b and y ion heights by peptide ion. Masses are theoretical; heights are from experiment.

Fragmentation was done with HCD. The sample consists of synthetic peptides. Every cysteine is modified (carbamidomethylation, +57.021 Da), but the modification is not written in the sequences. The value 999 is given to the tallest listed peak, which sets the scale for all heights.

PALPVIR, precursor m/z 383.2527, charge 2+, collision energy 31
{169.097, 729} [b(2)]
{175.119, 120} [y(1)]
{242.666, 70} [y(4) 2+]
{282.181, 90} [b(3)]
{288.203, 20} [y(2)]
{299.208, 10} [y(5) 2+]
{387.271, 30} [y(3)]
{484.324, 999} [y(4)]
{597.408, 350} [y(5)]
{668.445, 480} [y(6)]

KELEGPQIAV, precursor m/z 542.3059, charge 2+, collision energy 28
{118.086, 180} [y(1)]
{189.123, 440} [y(2)]
{258.145, 20} [b(2)]
{302.207, 40} [y(3)]
{327.676, 20} [b(6) 2+]
{371.229, 70} [b(3)]
{391.706, 360} [b(7) 2+]
{448.248, 190} [b(8) 2+]
{483.766, 50} [b(9) 2+]
{500.271, 140} [b(4)]
{527.319, 10} [y(5)]
{557.293, 90} [b(5)]
{584.340, 30} [y(6)]
{654.346, 30} [b(6)]
{782.404, 999} [b(7)]
{895.488, 569} [b(8)]
{966.525, 200} [b(9)]

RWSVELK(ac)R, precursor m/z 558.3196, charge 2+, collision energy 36
{175.119, 999} [y(1)]
{458.309, 390} [y(3)]
{529.288, 200} [b(4)]
{587.351, 170} [y(4)]
{658.331, 669} [b(5)]
{686.420, 200} [y(5)]
{771.415, 699} [b(6)]
{773.452, 619} [y(6)]
{941.520, 400} [b(7)]
{959.531, 989} [y(7)]

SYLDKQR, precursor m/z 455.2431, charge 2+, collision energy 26
{175.119, 66} [y(1)]
{251.103, 494} [b(2)]
{273.653, 11} [y(4) 2+]
{303.178, 88} [y(2)]
{330.195, 483} [y(5) 2+]
{364.187, 55} [b(3)]
{411.727, 296} [y(6) 2+]
{431.272, 307} [y(3)]
{479.214, 33} [b(4)]
{546.299, 637} [y(4)]
{659.383, 999} [y(5)]
{735.367, 22} [b(6)]
{822.447, 22} [y(6)]

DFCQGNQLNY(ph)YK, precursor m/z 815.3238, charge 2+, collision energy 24
{147.113, 110} [y(1)]
{263.103, 150} [b(2)]
{310.176, 390} [y(2)]
{423.133, 360} [b(3)]
{551.192, 100} [b(4)]
{553.206, 260} [y(3)]
{604.261, 60} [y(9) 2+]
{608.213, 80} [b(5)]
{667.249, 509} [y(4)]
{684.276, 999} [y(10) 2+]
{722.256, 60} [b(6)]
{757.810, 50} [y(11) 2+]
{780.333, 320} [y(5)]
{850.315, 120} [b(7)]
{908.391, 60} [y(6)]
{963.399, 100} [b(8)]
{1022.434, 190} [y(7)]
{1077.442, 50} [b(9)]
{1079.456, 829} [y(8)]
{1207.514, 90} [y(9)]
{1320.471, 130} [b(10)]
{1367.545, 80} [y(10)]
{1483.535, 30} [b(11)]

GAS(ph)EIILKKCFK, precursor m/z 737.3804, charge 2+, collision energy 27
{147.113, 150} [y(1)]
{294.181, 170} [y(2)]
{425.107, 90} [b(4)]
{454.212, 370} [y(3)]
{525.331, 130} [y(8) 2+]
{538.191, 150} [b(5)]
{582.307, 569} [y(4)]
{589.852, 529} [y(9) 2+]
{651.275, 100} [b(6)]
{664.328, 160} [b(11) 2+]
{673.351, 280} [y(10) 2+]
{710.402, 420} [y(5)]
{823.486, 729} [y(6)]
{936.570, 999} [y(7)]
{1049.654, 250} [y(8)]
{1178.697, 160} [y(9)]

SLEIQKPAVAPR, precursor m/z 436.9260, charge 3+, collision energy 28
{175.119, 20} [y(1)]
{201.123, 330} [b(2)]
{257.161, 60} [y(5) 2+]
{272.172, 60} [y(2)]
{305.687, 80} [y(6) 2+]
{330.166, 90} [b(3)]
{343.209, 100} [y(3)]
{369.735, 130} [y(7) 2+]
{433.764, 70} [y(8) 2+]
{442.277, 80} [y(4)]
{490.306, 200} [y(9) 2+]
{513.314, 70} [y(5)]
{554.827, 839} [y(10) 2+]
{610.367, 999} [y(6)]
{611.369, 320} [y(11) 2+]
{738.462, 160} [y(7)]
{866.521, 70} [y(8)]

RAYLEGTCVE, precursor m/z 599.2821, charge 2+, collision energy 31
{148.060, 649} [y(1)]
{228.146, 20} [b(2)]
{247.129, 480} [y(2)]
{317.171, 80} [b(5) 2+]
{345.682, 120} [b(6) 2+]
{391.209, 70} [b(3)]
{396.206, 190} [b(7) 2+]
{407.159, 110} [y(3)]
{476.221, 30} [b(8) 2+]
{504.293, 250} [b(4)]
{565.229, 10} [y(5)]
{633.336, 509} [b(5)]
{690.357, 230} [b(6)]
{694.271, 10} [y(6)]
{791.405, 440} [b(7)]
{951.435, 999} [b(8)]
{1050.504, 280} [b(9)]